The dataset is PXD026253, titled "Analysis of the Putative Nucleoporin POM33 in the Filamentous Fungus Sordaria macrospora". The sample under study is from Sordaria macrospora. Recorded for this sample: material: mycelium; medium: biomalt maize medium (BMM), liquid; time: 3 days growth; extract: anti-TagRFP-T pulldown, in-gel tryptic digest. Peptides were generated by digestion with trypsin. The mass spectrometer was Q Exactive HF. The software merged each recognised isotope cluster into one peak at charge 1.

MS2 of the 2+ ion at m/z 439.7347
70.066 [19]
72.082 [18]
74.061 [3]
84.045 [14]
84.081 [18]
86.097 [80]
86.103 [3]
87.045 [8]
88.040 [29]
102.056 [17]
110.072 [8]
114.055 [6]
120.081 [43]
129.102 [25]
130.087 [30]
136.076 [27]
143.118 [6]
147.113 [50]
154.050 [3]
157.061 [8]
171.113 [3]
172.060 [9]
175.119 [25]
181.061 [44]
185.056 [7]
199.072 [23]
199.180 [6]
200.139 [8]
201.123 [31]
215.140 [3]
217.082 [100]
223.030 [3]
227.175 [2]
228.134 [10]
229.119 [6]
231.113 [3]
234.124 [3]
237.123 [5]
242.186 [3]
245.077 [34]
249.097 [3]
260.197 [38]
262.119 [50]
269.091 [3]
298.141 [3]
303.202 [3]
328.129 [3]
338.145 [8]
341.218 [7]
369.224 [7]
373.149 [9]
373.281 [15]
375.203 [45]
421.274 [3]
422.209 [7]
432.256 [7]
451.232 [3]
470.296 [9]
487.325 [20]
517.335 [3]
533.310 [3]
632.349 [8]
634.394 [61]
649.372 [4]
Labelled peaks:
y1	147.113
y2	260.197
y3	373.281
y4	487.325
y5	634.394
b2	245.077
y1-H2O	129.102
y1-NH3	130.087
y2-H2O	242.186
y4-NH3	470.296
a1	88.040
a2	217.082
internal LL-CO	199.180
internal NL-CO	200.139
internal LL	227.175
internal NL	228.134
internal FN-CO	234.124
internal FN	262.119
internal NLL	341.218
internal FNL	375.203
imm(E-H2O)	84.045
imm(K-NH3)	84.081
imm(L/I)	86.097
imm(E)	102.056
imm(F)	120.081
Candidate: DEFNLLK, probability 99%
Mods: none; Calculated monoisotopic mass: 877.4545 Da; Precursor mass error: +0.4 ppm; Intensity explained: 67%; Cleavages seen: 5 of 6; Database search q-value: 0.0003; Protein's organism: Sordaria macrospora; Measured neutral mass: 877.455 Da